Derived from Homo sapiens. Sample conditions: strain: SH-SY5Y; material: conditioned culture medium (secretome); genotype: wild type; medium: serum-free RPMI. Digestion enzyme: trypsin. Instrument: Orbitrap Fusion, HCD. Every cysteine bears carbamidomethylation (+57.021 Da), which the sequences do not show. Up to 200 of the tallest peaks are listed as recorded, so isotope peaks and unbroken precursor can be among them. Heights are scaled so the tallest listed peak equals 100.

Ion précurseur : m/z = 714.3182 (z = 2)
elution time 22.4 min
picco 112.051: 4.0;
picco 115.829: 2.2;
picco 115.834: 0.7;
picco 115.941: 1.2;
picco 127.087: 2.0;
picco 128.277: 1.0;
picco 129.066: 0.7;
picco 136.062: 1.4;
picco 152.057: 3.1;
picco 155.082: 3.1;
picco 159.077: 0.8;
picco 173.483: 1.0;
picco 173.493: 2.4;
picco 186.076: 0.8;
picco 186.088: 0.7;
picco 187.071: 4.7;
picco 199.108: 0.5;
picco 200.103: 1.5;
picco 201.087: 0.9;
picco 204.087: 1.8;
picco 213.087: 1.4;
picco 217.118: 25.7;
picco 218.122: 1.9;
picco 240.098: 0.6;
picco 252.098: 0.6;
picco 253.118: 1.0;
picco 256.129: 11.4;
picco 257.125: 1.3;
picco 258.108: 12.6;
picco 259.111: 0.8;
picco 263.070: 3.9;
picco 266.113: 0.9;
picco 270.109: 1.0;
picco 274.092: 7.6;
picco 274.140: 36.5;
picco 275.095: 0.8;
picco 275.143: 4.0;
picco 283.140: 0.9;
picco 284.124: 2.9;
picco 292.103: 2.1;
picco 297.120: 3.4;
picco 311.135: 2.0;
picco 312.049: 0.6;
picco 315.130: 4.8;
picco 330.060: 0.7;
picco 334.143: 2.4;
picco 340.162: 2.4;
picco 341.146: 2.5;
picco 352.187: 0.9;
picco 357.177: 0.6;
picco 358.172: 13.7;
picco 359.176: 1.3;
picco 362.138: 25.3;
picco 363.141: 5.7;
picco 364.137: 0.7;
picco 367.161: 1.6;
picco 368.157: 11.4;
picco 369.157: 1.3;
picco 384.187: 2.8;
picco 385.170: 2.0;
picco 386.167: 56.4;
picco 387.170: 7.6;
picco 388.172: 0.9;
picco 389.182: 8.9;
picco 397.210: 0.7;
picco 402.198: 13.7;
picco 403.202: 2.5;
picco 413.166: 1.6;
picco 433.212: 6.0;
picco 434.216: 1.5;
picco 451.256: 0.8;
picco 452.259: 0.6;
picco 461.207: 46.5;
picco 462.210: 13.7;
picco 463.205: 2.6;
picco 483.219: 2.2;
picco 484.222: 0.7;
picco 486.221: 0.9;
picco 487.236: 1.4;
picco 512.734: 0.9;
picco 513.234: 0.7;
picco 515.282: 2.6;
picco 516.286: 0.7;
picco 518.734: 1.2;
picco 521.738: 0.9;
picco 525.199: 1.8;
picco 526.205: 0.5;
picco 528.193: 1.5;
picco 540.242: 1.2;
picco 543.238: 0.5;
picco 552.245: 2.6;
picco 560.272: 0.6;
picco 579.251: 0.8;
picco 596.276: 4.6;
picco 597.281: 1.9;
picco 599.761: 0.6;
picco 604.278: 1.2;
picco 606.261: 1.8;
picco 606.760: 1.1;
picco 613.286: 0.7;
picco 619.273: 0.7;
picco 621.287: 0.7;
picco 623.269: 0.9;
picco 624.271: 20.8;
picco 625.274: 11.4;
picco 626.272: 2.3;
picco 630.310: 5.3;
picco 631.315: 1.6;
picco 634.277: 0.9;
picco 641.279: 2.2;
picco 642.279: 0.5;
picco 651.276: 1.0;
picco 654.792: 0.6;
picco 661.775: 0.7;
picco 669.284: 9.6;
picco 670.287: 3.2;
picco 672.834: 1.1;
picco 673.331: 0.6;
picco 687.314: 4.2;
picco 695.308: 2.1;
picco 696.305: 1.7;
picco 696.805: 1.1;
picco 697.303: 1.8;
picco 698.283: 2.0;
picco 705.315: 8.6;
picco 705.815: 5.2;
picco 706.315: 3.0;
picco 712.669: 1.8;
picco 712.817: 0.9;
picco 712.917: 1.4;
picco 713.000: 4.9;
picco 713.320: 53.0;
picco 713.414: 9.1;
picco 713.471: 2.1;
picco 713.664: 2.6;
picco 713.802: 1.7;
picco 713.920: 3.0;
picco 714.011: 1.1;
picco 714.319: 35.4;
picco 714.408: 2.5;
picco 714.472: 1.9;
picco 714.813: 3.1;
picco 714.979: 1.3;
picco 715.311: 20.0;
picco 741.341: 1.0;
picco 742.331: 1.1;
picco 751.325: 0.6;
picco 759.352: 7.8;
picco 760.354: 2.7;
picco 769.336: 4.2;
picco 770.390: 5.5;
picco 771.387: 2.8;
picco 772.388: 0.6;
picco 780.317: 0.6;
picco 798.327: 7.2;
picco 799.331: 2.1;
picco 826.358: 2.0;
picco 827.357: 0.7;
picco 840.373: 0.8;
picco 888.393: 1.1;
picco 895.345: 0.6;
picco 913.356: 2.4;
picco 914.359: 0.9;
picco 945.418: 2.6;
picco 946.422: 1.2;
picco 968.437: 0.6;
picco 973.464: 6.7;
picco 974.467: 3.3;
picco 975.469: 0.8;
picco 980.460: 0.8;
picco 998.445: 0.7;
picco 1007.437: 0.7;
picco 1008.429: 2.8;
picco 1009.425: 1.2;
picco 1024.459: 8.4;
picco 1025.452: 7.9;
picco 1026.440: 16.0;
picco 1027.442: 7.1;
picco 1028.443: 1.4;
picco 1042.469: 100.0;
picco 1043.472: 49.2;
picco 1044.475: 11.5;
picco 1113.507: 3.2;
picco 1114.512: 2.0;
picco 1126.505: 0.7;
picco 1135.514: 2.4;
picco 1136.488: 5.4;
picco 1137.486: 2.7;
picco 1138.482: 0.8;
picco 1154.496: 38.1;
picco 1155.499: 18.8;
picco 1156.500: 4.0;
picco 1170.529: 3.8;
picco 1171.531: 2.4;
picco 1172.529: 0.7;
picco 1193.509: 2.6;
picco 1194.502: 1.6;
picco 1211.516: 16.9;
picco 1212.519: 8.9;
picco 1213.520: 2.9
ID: GEAGAPGEEDIQGPT
Confidence: near certain, 99%
Alternatives: none
Mods: none
Molecular formula: C58H90N16O26
Theoretical neutral mass: 1426.6212 Da
Precursor mass error: +0.4 ppm
Explained intensity: 63%
Protein match: Secretogranin-1 (CHGB, P05060)
Residues: 102-116
Species: Homo sapiens
Peak assignments: 127.087: internal PG-CO | 129.066: internal AG | 155.082: internal PG | 159.077: a2 | 186.088: internal QG | 187.071: b2 | 199.108: y2-H2O | 200.103: internal AGA | 201.087: internal EA | 217.118: y2 | 218.122: y2 13C | 240.098: b3-H2O | 256.129: y3-H2O | 258.108: b3 | 259.111: b3 13C | 266.113: internal PGE-H2O | 274.140: y3 | 275.143: y3 13C | 283.140: internal QGP | 284.124: internal PGE | 297.120: b4-H2O | 315.130: b4 | 357.177: internal DIQ | 358.172: a5 | 359.176: a5 13C | 368.157: b5-H2O | 369.157: b5-H2O 13C | 384.187: y4-H2O | 385.170: y4-NH3 | 386.167: b5 | 387.170: b5 13C | 388.172: b5 13C2 | 402.198: y4 | 403.202: y4 13C | 413.166: internal PGEE | 483.219: b6 | 484.222: b6 13C | 486.221: internal EDIQ | 515.282: y5 | 516.286: y5 13C | 528.193: internal PGEED | 540.242: b7 | 613.286: y6-NH3 | 630.310: y6 | 631.315: y6 13C | 641.279: internal PGEEDI | 642.279: internal PGEEDI 13C | 651.276: b8-H2O | 669.284: b8 | 670.287: b8 13C | 705.315: parent-H2O^2 | 705.815: parent-H2O^2 13C | 706.315: parent-H2O^2 13C2 | 714.319: parent^2 | 741.341: y7-H2O | 742.331: y7-NH3 | 759.352: y7 | 760.354: y7 13C | 780.317: b9-H2O | 798.327: b9 | 799.331: b9 13C | 888.393: y8 | 895.345: b10-H2O | 913.356: b10 | 914.359: b10 13C | 945.418: y9 | 946.422: y9 13C | 998.445: a11 | 1008.429: b11-H2O | 1009.425: b11-H2O 13C | 1024.459: y10-H2O | 1026.440: b11 | 1027.442: b11 13C | 1028.443: b11 13C2 | 1042.469: y10 | 1043.472: y10 13C | 1044.475: y10 13C2 | 1113.507: y11 | 1114.512: y11 13C | 1126.505: a12 | 1136.488: b12-H2O | 1137.486: b12-H2O 13C | 1138.482: b12-H2O 13C2 | 1154.496: b12 | 1155.499: b12 13C | 1156.500: b12 13C2 | 1170.529: y12 | 1171.531: y12 13C | 1172.529: y12 13C2 | 1193.509: b13-H2O | 1194.502: b13-H2O 13C | 1211.516: b13 | 1212.519: b13 13C | 1213.520: b13 13C2